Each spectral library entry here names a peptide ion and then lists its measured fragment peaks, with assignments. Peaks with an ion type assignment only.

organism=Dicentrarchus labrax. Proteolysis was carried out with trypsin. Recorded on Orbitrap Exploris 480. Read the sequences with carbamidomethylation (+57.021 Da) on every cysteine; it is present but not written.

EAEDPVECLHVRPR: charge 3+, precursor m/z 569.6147
133.043(5%) "immonium C(cam)"
173.092(17%) "a2"
183.077(17%) "b2-H2O"
201.087(9%) "b2"
312.120(6%) "b3-H2O"
469.262(10%) "y7²⁺"
533.782(29%) "y8²⁺"
583.316(16%) "y9²⁺"
623.333(9%) "y10-NH3²⁺"
631.843(100%) "y10²⁺"
689.357(16%) "y11²⁺"
744.875(4%) "y12-H2O²⁺"
745.369(5%) "y12-NH3²⁺"
753.877(10%) "y12²⁺"
ID confidence: high

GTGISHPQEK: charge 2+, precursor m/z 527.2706
129.102(22%) "y1-H2O"
130.086(10%) "y1-NH3"
131.081(28%) "a2"
141.066(11%) "b2-H2O"
147.113(16%) "y1"
159.076(19%) "b2"
197.103(3%) "SH-CO internal"
198.087(32%) "b3-H2O"
216.098(5%) "b3"
225.098(7%) "SH internal"
226.119(9%) "PQ internal"
235.120(3%) "HP internal"
258.144(12%) "y2-H2O"
276.155(10%) "y2"
319.667(3%) "y5²⁺"
355.161(9%) "PQE internal"
363.182(10%) "y6²⁺"
387.190(3%) "y3-NH3"
395.204(5%) "GISH internal"
404.215(5%) "y3"
419.724(5%) "y7²⁺"
448.235(21%) "y8²⁺"
483.257(6%) "y4-H2O"
484.245(3%) "y4-NH3"
490.250(3%) "y9-NH3²⁺"
498.758(10%) "y9²⁺"
501.267(100%) "y4"
518.265(12%) "parent-H2O²⁺"
525.277(7%) "a6"
535.263(8%) "b6-H2O"
553.273(11%) "b6"
620.316(13%) "y5-H2O"
638.326(13%) "y5"
707.347(3%) "y6-H2O"
725.358(62%) "y6"
778.385(3%) "b8"
838.444(7%) "y7"
895.463(39%) "y8"
907.428(5%) "b9"
ID confidence: high